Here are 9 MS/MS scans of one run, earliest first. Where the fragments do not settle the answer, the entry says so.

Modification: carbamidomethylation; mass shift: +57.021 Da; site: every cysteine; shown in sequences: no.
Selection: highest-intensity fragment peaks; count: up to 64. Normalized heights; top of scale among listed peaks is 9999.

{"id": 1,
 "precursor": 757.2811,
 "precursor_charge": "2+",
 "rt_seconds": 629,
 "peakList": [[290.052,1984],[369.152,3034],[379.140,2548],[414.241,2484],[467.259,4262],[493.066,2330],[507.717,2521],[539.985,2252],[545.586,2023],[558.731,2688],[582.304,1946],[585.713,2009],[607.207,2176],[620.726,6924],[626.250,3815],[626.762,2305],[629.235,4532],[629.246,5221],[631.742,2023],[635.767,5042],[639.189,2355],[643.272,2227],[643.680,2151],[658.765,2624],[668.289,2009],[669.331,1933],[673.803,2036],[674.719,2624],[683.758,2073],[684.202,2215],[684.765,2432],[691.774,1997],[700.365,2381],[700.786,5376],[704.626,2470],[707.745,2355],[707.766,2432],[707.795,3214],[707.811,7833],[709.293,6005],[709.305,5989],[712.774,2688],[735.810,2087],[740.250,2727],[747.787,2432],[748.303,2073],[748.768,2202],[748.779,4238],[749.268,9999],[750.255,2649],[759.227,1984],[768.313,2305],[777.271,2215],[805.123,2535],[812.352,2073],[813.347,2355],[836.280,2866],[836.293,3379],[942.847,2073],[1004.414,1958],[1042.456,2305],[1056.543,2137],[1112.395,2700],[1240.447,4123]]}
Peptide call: NDY[+79.9663]TQGCEPGHR
Match probability: 0.50
Other possibilities: NDYT[+79.9663]QGCEPGHR (confidence 0.05)
Same sequence; the site is what is uncertain.
Fragment assignments (best match):
b5-H2O: 684.202
p-NH3++: 748.768
b6: 759.227
y7: 812.352

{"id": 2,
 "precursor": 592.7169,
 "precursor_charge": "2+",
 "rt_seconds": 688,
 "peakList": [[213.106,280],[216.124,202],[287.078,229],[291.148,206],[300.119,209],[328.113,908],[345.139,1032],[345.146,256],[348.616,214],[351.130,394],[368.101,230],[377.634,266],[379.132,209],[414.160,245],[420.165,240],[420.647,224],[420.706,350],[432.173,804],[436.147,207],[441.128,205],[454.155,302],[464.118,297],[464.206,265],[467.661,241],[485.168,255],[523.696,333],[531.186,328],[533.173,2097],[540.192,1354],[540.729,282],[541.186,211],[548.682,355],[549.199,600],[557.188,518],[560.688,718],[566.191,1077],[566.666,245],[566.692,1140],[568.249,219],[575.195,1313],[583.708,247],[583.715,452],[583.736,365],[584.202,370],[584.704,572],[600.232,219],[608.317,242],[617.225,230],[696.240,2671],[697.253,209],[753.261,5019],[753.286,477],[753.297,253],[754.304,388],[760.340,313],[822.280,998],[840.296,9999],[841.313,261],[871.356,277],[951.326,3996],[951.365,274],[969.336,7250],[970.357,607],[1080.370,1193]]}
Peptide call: SQESGYY[+79.9663]DR
Match probability: 0.98
Other possibilities: none close
Matched intensity: 71%; Taxon: Homo sapiens
Fragment assignments:
b3-NH3: 328.113
b3: 345.139
y4++: 348.616
b4-H2O: 414.160
y6++: 420.647
b4: 432.173
int GYY[+79.9663]: 464.118
y7++: 485.168
y3: 533.173
y8-H2O++: 540.192
y8++: 549.199
p-H2O++: 583.708
p-NH3++: 584.202
y4: 696.240
y5: 753.261
y6-H2O: 822.280
y6: 840.296
y7-H2O: 951.326
y7: 969.336
y8-NH3: 1080.370

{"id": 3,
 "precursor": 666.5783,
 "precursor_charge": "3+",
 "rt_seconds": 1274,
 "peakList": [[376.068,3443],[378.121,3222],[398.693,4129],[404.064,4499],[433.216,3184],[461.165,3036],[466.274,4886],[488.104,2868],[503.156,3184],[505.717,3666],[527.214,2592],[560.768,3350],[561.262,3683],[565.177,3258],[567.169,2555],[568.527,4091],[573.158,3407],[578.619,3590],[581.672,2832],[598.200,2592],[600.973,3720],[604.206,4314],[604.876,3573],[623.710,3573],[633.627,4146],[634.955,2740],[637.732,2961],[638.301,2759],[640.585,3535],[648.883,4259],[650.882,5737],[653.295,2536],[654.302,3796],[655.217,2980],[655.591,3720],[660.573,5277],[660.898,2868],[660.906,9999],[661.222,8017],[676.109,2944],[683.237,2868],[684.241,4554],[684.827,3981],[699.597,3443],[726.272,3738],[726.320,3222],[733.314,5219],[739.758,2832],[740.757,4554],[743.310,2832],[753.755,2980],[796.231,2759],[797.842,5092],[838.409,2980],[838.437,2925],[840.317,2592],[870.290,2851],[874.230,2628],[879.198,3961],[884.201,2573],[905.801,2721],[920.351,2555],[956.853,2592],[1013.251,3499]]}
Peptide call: CY[+79.9663]ECGESGHLSYACPK
Match probability: 0.90
Other possibilities: none close
Matched intensity: 20%; Taxon: Homo sapiens
Fragment assignments:
a2: 376.068
b2: 404.064
y5: 638.301
y12++: 653.295
p-H2O+++: 660.573
p-NH3+++: 660.906
y13++: 733.314
y14++: 797.842
y7: 838.409
b6: 879.198

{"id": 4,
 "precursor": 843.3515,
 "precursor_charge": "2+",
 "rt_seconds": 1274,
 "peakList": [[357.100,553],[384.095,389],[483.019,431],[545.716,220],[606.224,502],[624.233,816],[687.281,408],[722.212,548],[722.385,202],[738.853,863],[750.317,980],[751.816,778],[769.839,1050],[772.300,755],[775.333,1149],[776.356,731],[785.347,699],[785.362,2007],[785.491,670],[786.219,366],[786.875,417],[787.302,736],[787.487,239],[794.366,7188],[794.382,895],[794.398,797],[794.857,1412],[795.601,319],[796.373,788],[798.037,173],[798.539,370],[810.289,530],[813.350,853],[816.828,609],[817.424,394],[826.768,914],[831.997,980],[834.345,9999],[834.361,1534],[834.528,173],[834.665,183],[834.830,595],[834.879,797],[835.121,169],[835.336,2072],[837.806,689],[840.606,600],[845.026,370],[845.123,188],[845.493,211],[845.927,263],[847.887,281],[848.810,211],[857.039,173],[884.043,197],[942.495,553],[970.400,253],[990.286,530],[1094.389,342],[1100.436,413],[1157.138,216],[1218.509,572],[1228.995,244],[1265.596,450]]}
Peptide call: EGHGSSS[+79.9663]FDRELER
Match probability: 0.50
Other possibilities: EGHGSS[+79.9663]SFDRELER (confidence 0.25); EGHGS[+79.9663]SSFDRELER (confidence 0.15)
Same sequence; the site is what is uncertain.
Taxon: Homo sapiens
Fragment assignments (best match):
b7-H3PO4: 624.233
b7: 722.212
y12++: 750.317
p-H3PO4++: 794.366
y6: 817.424
p-H2O++: 834.345
p-NH3++: 834.830
y9: 1218.509

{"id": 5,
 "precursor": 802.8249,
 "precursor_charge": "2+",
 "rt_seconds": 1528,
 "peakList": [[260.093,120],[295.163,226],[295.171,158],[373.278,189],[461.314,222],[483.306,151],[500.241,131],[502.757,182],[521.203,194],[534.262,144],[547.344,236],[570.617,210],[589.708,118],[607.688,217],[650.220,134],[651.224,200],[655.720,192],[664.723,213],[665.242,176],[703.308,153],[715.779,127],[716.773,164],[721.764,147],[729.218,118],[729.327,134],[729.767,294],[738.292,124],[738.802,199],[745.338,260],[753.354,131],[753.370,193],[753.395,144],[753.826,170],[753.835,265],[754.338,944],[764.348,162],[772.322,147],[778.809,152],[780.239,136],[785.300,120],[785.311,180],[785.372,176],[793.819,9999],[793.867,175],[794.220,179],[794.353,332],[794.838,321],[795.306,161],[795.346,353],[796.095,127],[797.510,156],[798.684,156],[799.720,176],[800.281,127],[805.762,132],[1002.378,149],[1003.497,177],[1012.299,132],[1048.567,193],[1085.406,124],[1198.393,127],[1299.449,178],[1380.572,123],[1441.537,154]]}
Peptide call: ENY[+79.9663]DRGY[+79.9663]SSLLK
Match probability: 0.90
Other possibilities: none close
Matched intensity: 54%; Taxon: Homo sapiens
Fragment assignments:
y3: 373.278
y5: 547.344
b9-H2O++: 607.688
b10-NH3++: 664.723
b11++: 729.767
y11++: 738.292
p-H3PO4++: 753.835
p-H2O++: 793.819
y8: 1003.497

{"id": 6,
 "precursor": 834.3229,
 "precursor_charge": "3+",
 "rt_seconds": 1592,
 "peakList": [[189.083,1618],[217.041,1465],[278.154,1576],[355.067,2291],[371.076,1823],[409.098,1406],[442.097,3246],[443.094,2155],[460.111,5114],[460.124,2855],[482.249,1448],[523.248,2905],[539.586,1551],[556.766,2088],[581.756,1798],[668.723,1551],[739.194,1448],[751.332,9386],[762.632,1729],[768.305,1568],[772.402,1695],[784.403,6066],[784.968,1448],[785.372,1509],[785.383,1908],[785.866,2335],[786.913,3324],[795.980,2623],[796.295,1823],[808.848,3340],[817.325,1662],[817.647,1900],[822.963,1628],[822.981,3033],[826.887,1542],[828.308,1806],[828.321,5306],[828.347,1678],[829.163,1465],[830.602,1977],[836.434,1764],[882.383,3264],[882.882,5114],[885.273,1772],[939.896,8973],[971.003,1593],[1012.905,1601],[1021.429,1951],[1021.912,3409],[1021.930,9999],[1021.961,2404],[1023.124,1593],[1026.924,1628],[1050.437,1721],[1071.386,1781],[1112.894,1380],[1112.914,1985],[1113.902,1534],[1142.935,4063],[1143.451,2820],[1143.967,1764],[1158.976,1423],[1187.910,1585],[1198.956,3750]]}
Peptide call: DTY[+79.9663]YDFDAEAADHKQEEDMK
Match probability: 0.90
Other possibilities: none close
Matched intensity: 35%; Taxon: Homo sapiens
Fragment assignments:
y2: 278.154
b3-H2O: 442.097
b3: 460.111
y13++: 751.332
y19+++: 795.980
y14++: 808.848
p-H2O+++: 828.321
y15++: 882.383
y15++ M+1: 882.882
b6: 885.273
y16++: 939.896
y17-NH3++: 1012.905
y17++: 1021.429
y18++: 1142.935

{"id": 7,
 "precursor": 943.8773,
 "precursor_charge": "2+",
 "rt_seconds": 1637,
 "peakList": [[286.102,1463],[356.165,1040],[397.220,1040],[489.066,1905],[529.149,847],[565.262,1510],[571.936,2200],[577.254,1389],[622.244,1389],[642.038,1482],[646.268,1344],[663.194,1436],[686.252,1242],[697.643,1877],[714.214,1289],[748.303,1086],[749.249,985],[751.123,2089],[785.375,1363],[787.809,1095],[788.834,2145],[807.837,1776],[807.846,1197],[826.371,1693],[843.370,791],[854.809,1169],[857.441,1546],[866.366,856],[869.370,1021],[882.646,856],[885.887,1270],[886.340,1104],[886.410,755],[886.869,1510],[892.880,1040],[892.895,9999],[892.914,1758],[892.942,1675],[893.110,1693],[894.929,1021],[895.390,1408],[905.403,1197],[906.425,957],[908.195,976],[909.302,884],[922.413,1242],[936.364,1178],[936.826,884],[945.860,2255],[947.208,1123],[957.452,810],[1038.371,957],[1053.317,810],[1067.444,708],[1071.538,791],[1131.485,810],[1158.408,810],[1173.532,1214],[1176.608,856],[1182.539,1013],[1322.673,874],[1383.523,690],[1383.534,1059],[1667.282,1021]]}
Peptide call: DYINAY[+79.9663]SHTMSEYGR
Match probability: 0.50
Other possibilities: none close
Fragment assignments:
b5: 577.254
y7: 843.370
y9: 1067.444

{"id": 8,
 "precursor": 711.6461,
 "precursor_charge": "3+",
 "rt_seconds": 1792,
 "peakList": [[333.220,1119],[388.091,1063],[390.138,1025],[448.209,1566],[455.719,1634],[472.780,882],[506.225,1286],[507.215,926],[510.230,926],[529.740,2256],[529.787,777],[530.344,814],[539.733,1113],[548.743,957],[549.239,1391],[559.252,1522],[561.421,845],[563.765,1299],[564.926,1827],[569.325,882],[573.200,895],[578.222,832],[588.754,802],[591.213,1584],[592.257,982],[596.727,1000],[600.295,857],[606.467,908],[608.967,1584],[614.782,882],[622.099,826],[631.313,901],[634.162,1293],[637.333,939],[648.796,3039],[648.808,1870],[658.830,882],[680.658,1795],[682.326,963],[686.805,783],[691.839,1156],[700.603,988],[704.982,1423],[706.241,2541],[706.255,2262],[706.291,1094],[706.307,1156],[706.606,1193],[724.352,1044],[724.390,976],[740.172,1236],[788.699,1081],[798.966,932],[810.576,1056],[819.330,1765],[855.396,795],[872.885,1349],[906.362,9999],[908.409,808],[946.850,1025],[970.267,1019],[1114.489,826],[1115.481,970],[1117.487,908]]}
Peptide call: IIHGSESMDSGISLDNSY[+79.9663]K
Match probability: 0.99
Other possibilities: none close
Matched intensity: 34%; Taxon: Homo sapiens
Fragment assignments:
y2: 390.138
y8++: 510.230
y9-H2O++: 529.740
b11-H2O++: 548.743
y4-H2O: 573.200
y4: 591.213
b6: 637.333
b13-H2O++: 648.796
y5: 706.241
b7: 724.352
y6: 819.330
b8: 855.396
y7: 906.362
b11: 1114.489

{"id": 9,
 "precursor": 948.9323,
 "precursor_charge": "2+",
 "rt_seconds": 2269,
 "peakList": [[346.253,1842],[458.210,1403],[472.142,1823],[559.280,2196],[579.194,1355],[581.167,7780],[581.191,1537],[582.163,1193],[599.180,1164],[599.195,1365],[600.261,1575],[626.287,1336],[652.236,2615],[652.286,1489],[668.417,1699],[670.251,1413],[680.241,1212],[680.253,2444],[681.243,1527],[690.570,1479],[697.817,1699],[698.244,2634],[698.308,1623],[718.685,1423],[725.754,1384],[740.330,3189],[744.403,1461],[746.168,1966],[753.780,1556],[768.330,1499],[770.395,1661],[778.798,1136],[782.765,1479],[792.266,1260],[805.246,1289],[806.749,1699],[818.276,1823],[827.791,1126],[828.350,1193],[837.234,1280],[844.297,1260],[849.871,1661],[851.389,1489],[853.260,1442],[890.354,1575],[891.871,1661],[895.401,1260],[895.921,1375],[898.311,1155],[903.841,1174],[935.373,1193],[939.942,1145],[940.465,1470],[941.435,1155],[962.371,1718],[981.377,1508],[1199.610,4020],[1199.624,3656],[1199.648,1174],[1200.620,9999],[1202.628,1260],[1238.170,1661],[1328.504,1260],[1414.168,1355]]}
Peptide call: EPEY[+79.9663]VPWTATSGPGGIR
Match probability: 0.90
Other possibilities: none close
Matched intensity: 18%; Taxon: Homo sapiens
Fragment assignments:
b4-H2O: 581.167
b4: 599.180
a5: 670.251
b5-H2O: 680.241
b5: 698.244
y8: 744.403
b7: 981.377
y12: 1199.610

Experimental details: The biological material was derived from Homo sapiens. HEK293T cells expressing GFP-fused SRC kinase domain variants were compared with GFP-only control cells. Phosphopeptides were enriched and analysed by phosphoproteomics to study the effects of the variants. The sample: strain: HEK293T; material: cell lysate; extract: TiO2 phosphopeptide enrichment. Protein cleavage by trypsin.